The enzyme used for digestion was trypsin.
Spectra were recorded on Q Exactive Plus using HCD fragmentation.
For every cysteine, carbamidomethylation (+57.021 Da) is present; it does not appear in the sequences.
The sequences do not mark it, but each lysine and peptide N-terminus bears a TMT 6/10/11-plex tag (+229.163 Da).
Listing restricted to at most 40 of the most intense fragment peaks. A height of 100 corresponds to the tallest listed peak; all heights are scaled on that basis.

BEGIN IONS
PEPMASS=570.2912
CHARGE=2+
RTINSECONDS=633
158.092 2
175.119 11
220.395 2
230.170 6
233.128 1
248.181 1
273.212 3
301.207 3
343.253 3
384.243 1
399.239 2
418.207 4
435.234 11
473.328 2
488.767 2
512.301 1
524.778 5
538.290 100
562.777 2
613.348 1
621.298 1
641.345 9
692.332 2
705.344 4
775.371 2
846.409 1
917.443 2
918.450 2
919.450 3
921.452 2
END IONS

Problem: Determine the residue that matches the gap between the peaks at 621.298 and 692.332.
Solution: With a residue mass of 71.037, alanine (A) matches the gap of 71.034.

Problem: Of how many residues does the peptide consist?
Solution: The peptide has 8 residues.

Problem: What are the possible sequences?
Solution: AM[+15.9949]AGEPYR, 0.99

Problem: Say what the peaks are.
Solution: 158.092 is y1-NH3, 175.119 is y1, 230.170 is cleaved tag, 273.212 is a1, 301.207 is b1, 384.243 is b2-CH4SO, 418.207 is y3-NH3, 435.234 is y3, 512.301 is b4-CH4SO, 538.290 is p-CH4SO++, 621.298 is y5, 641.345 is b5-CH4SO, 692.332 is y6, 705.344 is b5, 775.371 is y7-CH4SO

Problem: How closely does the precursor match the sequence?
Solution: m/z calculated: 570.2895. Resulting error: +3.0 ppm.

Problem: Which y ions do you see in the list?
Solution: y1, y3, y5 and y6.

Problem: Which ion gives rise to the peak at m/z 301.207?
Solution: Peak at m/z 301.207, assigned b1: the first residue (A), charge 1+.